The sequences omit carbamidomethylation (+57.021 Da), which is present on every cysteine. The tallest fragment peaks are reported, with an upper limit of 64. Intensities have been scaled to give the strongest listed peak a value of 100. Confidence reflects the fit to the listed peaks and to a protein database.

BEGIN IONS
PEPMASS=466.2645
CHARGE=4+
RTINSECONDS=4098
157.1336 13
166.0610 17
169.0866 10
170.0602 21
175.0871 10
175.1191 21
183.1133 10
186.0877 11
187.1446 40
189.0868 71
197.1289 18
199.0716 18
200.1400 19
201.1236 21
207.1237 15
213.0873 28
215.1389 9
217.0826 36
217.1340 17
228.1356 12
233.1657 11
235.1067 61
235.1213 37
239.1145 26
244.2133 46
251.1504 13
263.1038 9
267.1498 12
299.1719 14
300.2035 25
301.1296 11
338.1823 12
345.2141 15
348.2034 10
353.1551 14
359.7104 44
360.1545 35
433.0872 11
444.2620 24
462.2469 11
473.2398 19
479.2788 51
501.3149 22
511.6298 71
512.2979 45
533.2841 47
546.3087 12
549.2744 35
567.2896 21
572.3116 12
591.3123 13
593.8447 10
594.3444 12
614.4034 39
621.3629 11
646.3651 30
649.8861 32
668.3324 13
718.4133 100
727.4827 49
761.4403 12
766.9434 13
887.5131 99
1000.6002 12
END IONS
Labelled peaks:
| m/z | ion |
|---|---|
| 718.4133 | y12++ |
| 887.5131 | y7 |
| 511.6298 | y13+++ |
| 189.0868 | a2 |
| 479.2788 | y12+++ |
| 727.4827 | y6 |
| 533.2841 | internal PHLNA |
| 614.4034 | y5 |
| 217.0826 | b2 |
| 649.8861 | y11++ |
| 646.3651 | internal PHLNAI |
| 444.2620 | y7++ |
| 501.3149 | y4 |
| 199.0716 | b2-H2O |
| 345.2141 | y3 |
| 299.1719 | internal LNA |
| 766.9434 | y13++ |
| 1000.6002 | y8 |
| 462.2469 | internal PHLN |
| 348.2034 | internal LPH |
Rank 1: DTLPHLNAICLLRPTK
Est. probability: 0.99
Alternatives: none
Elemental formula: C82H140N24O23S | Calculated monoisotopic mass: 1861.0244 Da | Mass error: +2.4 ppm | Cleavages seen: 10 of 15 | Neutral mass: 1861.029 Da | Stretches of unproven order: D1-T2, L6-A8, P14-K16

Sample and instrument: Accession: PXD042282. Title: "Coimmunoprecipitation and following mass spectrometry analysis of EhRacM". Organism of origin: Entamoeba histolytica HM-1:IMSS. Sample conditions: strain: HM-1:IMSS; material: trophozoites; genotype: HA-EhRacM overexpression; treatment: DSP crosslinking; medium: BIS medium; extract: anti-HA co-immunoprecipitation eluate. The protease used was trypsin. Instrument = Orbitrap Fusion Lumos.